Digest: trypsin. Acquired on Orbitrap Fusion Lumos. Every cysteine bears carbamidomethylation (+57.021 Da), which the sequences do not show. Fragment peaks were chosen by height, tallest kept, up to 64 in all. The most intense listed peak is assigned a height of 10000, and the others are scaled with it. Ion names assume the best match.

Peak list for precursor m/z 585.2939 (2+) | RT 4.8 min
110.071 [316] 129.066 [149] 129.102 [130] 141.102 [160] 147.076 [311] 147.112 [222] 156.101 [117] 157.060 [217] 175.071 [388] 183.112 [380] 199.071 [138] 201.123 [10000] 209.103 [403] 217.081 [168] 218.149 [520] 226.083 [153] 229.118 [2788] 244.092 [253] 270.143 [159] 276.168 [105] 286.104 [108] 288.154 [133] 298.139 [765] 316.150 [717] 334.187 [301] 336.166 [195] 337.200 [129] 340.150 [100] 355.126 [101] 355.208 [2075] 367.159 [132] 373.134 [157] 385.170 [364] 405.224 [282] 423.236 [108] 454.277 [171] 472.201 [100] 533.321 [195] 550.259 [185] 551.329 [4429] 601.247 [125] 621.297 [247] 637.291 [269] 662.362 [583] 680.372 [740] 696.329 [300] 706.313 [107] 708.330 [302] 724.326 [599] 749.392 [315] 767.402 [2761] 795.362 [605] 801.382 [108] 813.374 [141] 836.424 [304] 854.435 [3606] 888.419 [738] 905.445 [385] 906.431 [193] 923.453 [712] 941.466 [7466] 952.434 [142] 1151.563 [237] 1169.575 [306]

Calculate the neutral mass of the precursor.
1168.573 Da; that is (m/z − 1.00728) times 2.

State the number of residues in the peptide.
The peptide is 11 residues long.

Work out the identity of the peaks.
- y1+ +K, 147.112
- y2+ +A, 218.149
- y3+ +H, 355.208
- y4+ +V, 454.277
- y5+ +P, 551.329
- y5++, 276.168
- y6+ +E, 680.372
- y7+ +S, 767.402
- y8+ +S, 854.435
- y9+ +S, 941.466
- b2+ +DL, 229.118
- b3+ +S, 316.150
- b9+, 952.434
- y1-H2O+, 129.102
- y3-H2O+, 337.200
- y6-H2O+, 662.362
- y7-H2O+, 749.392
- y8-H2O+, 836.424
- y9-H2O+, 923.453
- b3-H2O+, 298.139
- b4-H2O+, 385.170
- b5-H2O+, 472.201
- b6-H2O+, 601.247
- a2+, 201.123
- a3+, 288.154
- p+, 1169.575
- internal-SS-CO, 147.076
- internal-SS-H2O, 157.060
- internal-SS, 175.071
- internal-SE-H2O, 199.071
- internal-HA, 209.103
- internal-SE, 217.081
- internal-PVH, 334.187
- internal-PVHA, 405.224
- Imm-H, 110.071

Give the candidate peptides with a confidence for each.
DLSSSEPVHAK
Conf.: firm

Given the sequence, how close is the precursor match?
That is an error of +0.7 ppm, since the calculated m/z is 585.2935.

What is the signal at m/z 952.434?
m/z 952.434 is labelled b9+, which refers to the first 9 residues (DLSSSEPVH), charge 1+.

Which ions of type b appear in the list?
b2, b3 and b9.